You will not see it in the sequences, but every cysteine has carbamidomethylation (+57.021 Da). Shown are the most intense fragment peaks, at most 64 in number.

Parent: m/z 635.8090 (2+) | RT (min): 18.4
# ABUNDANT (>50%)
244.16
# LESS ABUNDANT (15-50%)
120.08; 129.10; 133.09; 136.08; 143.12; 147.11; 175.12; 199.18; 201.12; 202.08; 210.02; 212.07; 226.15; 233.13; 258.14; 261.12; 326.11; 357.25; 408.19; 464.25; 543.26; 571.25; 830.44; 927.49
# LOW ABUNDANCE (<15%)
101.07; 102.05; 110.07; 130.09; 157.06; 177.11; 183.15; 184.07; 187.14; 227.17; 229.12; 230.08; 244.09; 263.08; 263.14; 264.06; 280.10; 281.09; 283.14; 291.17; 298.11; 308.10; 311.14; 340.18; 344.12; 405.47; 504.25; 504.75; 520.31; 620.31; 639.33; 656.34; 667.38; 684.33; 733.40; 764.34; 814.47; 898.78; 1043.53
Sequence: (+27.99)-NSNPYFYLPK (0.75); else NS(+27.99)NPYFYLPK (0.10)
Source protein: Malate synthase (masA, Q8T2K9)
Species: Dictyostelium discoideum
Precursor neutral mass: 1269.603 Da
Annotation, taking the likeliest candidate: 244.16 -> y2 | 136.08 -> Y immonium | 927.49 -> y7 | 120.08 -> F immonium | 408.19 -> internal PYF | 464.25 -> y7++ | 129.10 -> y1-H2O | 571.25 -> internal PYFY | 147.11 -> y1 | 830.44 -> y6 | 226.15 -> y2-H2O | 233.13 -> internal PY-CO | 326.11 -> b3-H2O | 212.07 -> b2-H2O | 202.08 -> a2 | 261.12 -> internal PY | 357.25 -> y3 | 684.33 -> internal PYFYL | 130.09 -> y1-NH3 | 283.14 -> internal YF-CO | 311.14 -> internal YF | 520.31 -> y4 | 667.38 -> y5 | 230.08 -> b2 | 344.12 -> b3

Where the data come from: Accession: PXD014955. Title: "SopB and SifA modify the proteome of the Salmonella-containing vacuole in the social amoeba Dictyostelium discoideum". Species in the dataset: Dictyostelium discoideum and Salmonella enterica subsp. enterica serovar Typhimurium str. 14028S. Recorded for this sample: fraction: gel slice 5. Cleavage enzyme: trypsin. Note that the data were acquired on Q Exactive with HCD fragmentation.